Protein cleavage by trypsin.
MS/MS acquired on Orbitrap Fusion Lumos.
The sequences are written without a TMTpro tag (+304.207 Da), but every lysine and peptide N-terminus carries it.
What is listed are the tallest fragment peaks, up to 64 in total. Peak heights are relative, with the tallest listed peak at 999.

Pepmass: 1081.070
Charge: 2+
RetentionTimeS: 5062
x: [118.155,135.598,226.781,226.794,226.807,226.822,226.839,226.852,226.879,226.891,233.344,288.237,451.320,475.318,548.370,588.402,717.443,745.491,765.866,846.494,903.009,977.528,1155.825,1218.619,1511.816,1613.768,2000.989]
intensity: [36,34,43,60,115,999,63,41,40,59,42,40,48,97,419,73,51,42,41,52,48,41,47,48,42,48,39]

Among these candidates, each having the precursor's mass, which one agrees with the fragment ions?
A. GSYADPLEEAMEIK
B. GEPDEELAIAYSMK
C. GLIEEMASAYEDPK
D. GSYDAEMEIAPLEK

The answer is C. The number of matched b and y ions is 1 for A, 1 for B, 8 for C and 1 for D.

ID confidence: very strong, 99%
Fragment ions: 451.320 (y1), 548.370 (y2), 475.318 (b2), 588.402 (b3), 717.443 (b4), 846.494 (b5), 977.528 (b6), 1613.768 (b12)